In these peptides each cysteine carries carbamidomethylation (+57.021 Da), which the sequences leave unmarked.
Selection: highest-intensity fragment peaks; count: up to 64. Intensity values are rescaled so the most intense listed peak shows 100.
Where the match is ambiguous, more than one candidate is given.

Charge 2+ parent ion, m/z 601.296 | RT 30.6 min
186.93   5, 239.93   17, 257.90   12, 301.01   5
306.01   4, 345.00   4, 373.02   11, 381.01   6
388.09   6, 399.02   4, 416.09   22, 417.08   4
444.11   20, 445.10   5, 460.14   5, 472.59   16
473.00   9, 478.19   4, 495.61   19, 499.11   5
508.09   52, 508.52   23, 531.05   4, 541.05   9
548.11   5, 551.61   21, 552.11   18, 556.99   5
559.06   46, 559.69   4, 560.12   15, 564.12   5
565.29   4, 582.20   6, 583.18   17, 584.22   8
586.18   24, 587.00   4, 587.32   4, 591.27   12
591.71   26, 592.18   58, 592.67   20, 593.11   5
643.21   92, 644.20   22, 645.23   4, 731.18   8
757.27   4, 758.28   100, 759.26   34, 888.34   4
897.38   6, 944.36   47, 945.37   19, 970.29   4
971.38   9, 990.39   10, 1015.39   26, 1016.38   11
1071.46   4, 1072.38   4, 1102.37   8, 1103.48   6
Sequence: VSAWDGPTSGPK
Est. probability: 0.99
Also possible: none found
Modified residues: none; Molecular formula: C53H80N14O18; Bond coverage: 8 of 11; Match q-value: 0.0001; Measured neutral mass: 1200.577 Da; Residues whose order the peaks leave open: P7-T8, G10-K12
Peaks accounted for:
| m/z | ion |
|---|---|
| 186.93 | b2+ |
| 239.93 | b3-H2O+ |
| 257.90 | b3+ |
| 301.01 | y3+ |
| 388.09 | y4+ |
| 416.09 | a4+ |
| 444.11 | b4+ |
| 445.10 | b4+ 13C |
| 472.59 | y9++ |
| 508.09 | y10++ |
| 531.05 | a5+ |
| 541.05 | b5-H2O+ |
| 551.61 | y11++ |
| 559.06 | b5+ |
| 586.18 | y6+ |
| 587.00 | y6+ 13C |
| 592.18 | precursor-H2O++ |
| 643.21 | y7+ |
| 644.20 | y7+ 13C |
| 758.28 | y8+ |
| 759.26 | y8+ 13C |
| 944.36 | y9+ |
| 945.37 | y9+ 13C |
| 1015.39 | y10+ |
| 1016.38 | y10+ 13C |
| 1102.37 | y11+ |
| 1103.48 | y11+ 13C |

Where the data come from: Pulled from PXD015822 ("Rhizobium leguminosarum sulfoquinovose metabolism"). Sample: Rhizobium cf. leguminosarum. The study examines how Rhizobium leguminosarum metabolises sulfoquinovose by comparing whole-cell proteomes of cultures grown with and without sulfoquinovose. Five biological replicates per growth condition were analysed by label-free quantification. The sample: material: whole cell lysate; treatment: sulfoquinovose. Digestion protease: trypsin. Fragmentation was carried out by CID, with LTQ Orbitrap Elite as the instrument. Expect fragment mass errors of up to 0.5 m/z.